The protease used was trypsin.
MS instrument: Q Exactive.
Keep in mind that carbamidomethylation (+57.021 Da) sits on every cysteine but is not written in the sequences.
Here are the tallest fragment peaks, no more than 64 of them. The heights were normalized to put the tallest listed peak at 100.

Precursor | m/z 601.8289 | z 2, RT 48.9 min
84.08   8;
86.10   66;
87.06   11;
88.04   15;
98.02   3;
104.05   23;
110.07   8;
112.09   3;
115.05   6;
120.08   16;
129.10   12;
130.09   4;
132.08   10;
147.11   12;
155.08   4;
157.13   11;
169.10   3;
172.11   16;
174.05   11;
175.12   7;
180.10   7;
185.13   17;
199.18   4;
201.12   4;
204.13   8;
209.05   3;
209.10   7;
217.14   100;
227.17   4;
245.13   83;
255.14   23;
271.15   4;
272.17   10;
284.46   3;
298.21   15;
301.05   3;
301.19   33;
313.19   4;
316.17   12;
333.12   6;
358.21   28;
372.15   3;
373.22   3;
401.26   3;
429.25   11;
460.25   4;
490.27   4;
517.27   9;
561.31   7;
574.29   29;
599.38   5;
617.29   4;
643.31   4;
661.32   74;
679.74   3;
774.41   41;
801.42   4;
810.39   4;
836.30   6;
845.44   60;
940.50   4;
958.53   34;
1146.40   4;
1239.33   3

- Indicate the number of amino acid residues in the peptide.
  12 amino acid residues.

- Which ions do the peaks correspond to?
  175.12 = y1, 272.17 = y2, 373.22 = y3, 460.25 = y4, 517.27 = y5, 574.29 = y6, 661.32 = y7, 774.41 = y8, 845.44 = y9, 958.53 = y10, 245.13 = b2, 358.21 = b3, 429.25 = b4, 255.14 = y2-NH3, 643.31 = y7-H2O, 217.14 = a2, 401.26 = a4, 87.06 = int GG-CO, 115.05 = int GG, 157.13 = int IA-CO, 185.13 = int IA, 199.18 = int LI-CO, 201.12 = int LS, 227.17 = int LI, 298.21 = int LIA, 86.10 = Imm-L/I, 104.05 = Imm-M, 112.09 = Imm-R-NH3

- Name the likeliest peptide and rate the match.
  MLIALSGGSTPR
Confidence in the match: 99%

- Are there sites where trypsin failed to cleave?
  No site was missed.

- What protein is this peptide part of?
  6-phosphogluconolactonase (pgl, A0A0K2G6Y4), residues 38 to 49.

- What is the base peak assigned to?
  The signal at m/z 217.14 is annotated a2: the first 2 residues (ML), charge 1+, minus CO.

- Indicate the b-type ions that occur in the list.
  b2, b3 and b4.